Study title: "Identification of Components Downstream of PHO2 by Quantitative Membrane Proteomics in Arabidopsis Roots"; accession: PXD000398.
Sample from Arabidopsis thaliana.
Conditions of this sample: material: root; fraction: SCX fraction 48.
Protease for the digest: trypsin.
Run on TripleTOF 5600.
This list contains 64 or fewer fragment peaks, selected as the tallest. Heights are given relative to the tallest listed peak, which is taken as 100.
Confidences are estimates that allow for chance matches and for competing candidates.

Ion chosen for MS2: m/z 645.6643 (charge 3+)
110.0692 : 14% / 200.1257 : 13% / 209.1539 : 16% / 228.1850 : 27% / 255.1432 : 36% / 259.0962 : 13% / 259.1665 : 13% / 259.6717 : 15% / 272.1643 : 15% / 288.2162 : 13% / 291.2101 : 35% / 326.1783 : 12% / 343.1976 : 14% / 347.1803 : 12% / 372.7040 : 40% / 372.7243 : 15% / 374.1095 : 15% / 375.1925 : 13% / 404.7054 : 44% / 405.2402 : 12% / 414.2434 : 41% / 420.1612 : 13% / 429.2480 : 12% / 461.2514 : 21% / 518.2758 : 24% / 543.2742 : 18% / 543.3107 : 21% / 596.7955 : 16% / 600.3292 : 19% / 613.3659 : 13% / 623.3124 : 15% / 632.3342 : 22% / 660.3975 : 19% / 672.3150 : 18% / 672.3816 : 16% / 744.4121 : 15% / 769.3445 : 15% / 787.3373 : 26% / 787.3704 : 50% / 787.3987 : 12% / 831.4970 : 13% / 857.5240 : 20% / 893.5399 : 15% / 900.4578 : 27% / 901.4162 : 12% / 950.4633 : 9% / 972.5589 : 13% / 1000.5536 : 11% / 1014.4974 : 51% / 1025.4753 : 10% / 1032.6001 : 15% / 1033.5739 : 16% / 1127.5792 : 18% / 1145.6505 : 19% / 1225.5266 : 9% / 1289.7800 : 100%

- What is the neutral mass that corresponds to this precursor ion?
  That works out to 1933.971 Da: (m/z − 1.00728) × 3.

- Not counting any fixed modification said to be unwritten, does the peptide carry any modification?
  Yes. What should be reported: an iTRAQ 4-plex tag on the N-terminus, an iTRAQ 4-plex tag on K1 and oxidation on M3.

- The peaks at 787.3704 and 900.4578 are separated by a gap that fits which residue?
  Between the peaks lies a gap of 113.0874, matching leucine or isoleucine (L/I), for which the residue mass is 113.0841.

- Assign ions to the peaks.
  209.1539 b1 2+ | 255.1432 y2-NH3 | 326.1783 y3-NH3 | 404.7054 b4 2+ | 414.2434 y4 | 461.2514 b5 2+ | 518.2758 b6 2+ | 623.3124 b8-H2O 2+ | 632.3342 b8 2+ | 769.3445 y7-H2O | 787.3704 y7 | 900.4578 y8 | 1014.4974 y9 | 1127.5792 y10

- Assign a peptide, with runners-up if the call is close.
  * [+144.1021]-K[+144.1021]EM[+15.9949]DINLDEEAAPR, probability 99%

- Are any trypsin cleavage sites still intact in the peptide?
  1 in total, after K1.

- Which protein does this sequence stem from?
  Transcription elongation factor SPT6 homolog (SPT6, A8MS85), residues 704 to 717; the same sequence is also encoded elsewhere (other genes: 4).